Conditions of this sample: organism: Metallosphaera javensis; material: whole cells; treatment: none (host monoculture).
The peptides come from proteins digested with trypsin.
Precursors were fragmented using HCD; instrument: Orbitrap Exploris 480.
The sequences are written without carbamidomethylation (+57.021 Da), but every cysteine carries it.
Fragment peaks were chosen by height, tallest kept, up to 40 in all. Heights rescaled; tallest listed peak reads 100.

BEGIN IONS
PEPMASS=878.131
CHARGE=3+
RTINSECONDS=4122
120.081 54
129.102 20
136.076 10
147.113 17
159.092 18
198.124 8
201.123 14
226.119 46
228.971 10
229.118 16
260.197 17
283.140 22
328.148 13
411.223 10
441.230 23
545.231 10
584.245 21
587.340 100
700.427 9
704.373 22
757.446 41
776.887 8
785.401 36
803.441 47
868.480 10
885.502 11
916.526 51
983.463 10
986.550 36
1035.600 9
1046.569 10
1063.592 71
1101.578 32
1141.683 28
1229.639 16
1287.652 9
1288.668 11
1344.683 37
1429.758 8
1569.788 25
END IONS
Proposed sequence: KLQGYNVLFPQGWDTQGLPTELK
Probability correct: 99%
Mods: none
Molecular formula: C122H186N30O35
Calculated monoisotopic mass: 2631.3697 Da
Explained intensity: 84%
Bond coverage: 14 of 22
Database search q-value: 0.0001
Residues whose order the peaks leave open: K1-N6, P10-Q11, P19-E21
What each peak is: immonium F = 120.081, y1-H2O = 129.102, immonium Y = 136.076, y1 = 147.113, immonium W = 159.092, int. PQ-CO = 198.124, int. PQ = 226.119, y2 = 260.197, int. PQG = 283.140, int. PTE = 328.148, int. PQGWD = 584.245, y5 = 587.340, y6 = 700.427, b6 = 704.373, y7 = 757.446, y14-NH3^2+ = 776.887, y14^2+ = 785.401, b7 = 803.441, y8-NH3 = 868.480, y8 = 885.502, b8 = 916.526, y9 = 986.550, a9 = 1035.600, b9-NH3 = 1046.569, b9 = 1063.592, y10 = 1101.578, y11 = 1287.652, y12 = 1344.683, y14 = 1569.788